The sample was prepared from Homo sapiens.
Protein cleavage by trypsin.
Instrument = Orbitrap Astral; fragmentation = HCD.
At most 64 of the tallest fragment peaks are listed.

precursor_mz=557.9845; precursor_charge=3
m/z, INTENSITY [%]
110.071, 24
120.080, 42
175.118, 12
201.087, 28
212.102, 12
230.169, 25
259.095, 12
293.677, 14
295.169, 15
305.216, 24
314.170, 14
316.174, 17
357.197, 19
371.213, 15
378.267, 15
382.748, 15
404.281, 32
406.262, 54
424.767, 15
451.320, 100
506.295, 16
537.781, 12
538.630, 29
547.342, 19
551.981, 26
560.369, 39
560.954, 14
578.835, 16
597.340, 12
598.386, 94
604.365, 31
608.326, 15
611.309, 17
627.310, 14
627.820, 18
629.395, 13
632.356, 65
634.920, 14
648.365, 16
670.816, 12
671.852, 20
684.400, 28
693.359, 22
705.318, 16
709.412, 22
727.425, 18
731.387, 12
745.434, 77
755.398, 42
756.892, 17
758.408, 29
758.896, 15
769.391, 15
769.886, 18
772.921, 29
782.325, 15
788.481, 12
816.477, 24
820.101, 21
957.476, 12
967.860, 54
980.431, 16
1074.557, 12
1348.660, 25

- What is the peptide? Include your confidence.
  [+304.2071]-TPELAEEFK[+304.2071]
ID confidence: very high
Also possible: -

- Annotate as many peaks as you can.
  451.320: y1; 598.386: y2; 727.425: y3; 406.262: b1; 632.356: b3; 745.434: b4; 816.477: b5; 1074.557: b7; 709.412: y3-H2O; 378.267: a1; 604.365: a3; 788.481: a5; 551.981: p-H2O^3; 314.170: internal ELA; 120.080: immonium F